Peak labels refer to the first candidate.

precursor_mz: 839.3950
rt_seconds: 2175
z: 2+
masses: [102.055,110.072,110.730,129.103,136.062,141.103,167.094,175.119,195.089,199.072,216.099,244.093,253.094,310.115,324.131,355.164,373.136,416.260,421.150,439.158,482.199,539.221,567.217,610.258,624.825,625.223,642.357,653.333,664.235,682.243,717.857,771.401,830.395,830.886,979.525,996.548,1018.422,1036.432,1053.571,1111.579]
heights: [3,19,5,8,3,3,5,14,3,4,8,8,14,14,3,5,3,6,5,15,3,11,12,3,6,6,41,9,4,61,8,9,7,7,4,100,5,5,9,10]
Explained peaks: 175.119 -> y1+ +R, 416.260 -> y3+ +QL, 642.357 -> y5+ +PE, 771.401 -> y6+ +E, 996.548 -> y8+ +PK, 1111.579 -> y9+ +D, 624.825 -> y10++ +H, 653.333 -> y11++ +G, 717.857 -> y12++ +E, 244.093 -> b2+ +[Carbamidomethyl]-GE, 373.136 -> b3+ +E, 567.217 -> b5+ +GH, 682.243 -> b6+ +D, 1036.432 -> b9+ +PKE, 979.525 -> y8-NH3+, 664.235 -> b6-H2O+, 1018.422 -> b9-H2O+, 216.099 -> a2+, 539.221 -> a5+, 830.395 -> precursor-H2O++, 830.886 -> precursor-NH3++, 167.094 -> internal GH-CO, 195.089 -> internal GH, 253.094 -> internal HD, 310.115 -> internal GHD, 324.131 -> internal EGH, 355.164 -> internal PEQ, 439.158 -> internal EGHD, 102.055 -> Imm-E, 110.072 -> Imm-H
Plausible peptides:
1. [Carbamidomethyl]-GEEGHDPKEPEQLR, 0.65
2. GE[Carbamidomethyl]EGHDPKEPEQLR, 0.05
Measured neutral mass: 1676.775 Da

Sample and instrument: Species listed for the study: Escherichia coli and Homo sapiens. The peptides result from digestion with trypsin. Fragment ions were generated by HCD.